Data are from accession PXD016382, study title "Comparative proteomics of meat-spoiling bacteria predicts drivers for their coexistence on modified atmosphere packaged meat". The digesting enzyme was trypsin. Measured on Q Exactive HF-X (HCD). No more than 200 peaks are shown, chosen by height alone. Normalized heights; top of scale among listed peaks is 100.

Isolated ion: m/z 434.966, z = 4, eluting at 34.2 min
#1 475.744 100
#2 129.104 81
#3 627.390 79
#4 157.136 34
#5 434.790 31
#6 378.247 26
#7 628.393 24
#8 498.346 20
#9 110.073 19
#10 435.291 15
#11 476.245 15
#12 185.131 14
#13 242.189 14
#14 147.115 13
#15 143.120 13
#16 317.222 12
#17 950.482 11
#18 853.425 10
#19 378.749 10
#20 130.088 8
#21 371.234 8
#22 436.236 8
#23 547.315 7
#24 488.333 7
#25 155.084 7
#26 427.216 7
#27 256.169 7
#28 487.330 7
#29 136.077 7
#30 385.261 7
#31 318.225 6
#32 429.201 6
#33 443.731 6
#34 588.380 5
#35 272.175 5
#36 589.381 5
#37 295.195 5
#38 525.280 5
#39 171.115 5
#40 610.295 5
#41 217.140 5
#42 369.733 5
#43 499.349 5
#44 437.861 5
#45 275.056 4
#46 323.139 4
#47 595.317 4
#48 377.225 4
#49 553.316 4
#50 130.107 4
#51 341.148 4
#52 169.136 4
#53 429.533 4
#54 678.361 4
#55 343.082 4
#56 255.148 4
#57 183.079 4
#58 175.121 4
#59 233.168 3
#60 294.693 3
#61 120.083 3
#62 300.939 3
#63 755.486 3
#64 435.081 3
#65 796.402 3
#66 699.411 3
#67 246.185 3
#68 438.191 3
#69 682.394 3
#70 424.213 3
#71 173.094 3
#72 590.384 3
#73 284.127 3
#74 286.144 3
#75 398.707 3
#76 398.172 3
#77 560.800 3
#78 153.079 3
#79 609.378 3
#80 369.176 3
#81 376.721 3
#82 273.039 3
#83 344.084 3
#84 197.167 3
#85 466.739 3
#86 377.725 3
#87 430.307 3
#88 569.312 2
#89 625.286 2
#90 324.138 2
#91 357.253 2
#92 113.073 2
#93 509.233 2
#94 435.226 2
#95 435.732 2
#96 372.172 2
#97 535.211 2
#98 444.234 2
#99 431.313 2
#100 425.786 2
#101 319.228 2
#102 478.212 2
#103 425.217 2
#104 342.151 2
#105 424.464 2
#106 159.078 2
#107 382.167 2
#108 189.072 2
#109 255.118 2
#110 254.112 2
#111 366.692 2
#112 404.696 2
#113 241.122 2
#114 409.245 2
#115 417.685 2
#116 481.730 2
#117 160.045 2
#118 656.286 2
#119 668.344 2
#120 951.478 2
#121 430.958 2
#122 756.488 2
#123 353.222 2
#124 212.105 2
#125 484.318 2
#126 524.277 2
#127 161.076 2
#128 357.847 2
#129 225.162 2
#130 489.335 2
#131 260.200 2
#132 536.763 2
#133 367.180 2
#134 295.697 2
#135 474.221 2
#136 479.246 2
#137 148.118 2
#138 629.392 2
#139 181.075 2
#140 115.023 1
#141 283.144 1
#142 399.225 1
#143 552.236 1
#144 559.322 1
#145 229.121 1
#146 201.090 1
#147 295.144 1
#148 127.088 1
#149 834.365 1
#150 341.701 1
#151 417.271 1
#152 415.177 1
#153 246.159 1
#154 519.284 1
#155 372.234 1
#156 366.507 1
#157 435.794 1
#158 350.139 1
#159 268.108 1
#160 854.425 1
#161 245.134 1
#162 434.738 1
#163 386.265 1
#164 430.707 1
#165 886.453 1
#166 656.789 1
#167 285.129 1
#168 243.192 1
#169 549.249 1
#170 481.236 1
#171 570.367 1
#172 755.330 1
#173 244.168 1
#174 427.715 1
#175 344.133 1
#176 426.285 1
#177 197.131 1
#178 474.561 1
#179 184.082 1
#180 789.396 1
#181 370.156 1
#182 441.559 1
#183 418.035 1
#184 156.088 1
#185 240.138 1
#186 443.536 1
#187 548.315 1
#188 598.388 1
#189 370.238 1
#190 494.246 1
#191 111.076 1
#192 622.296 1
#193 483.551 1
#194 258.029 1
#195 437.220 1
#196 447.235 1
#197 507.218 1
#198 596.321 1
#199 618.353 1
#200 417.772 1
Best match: not identified
Observed mass: 1735.835 Da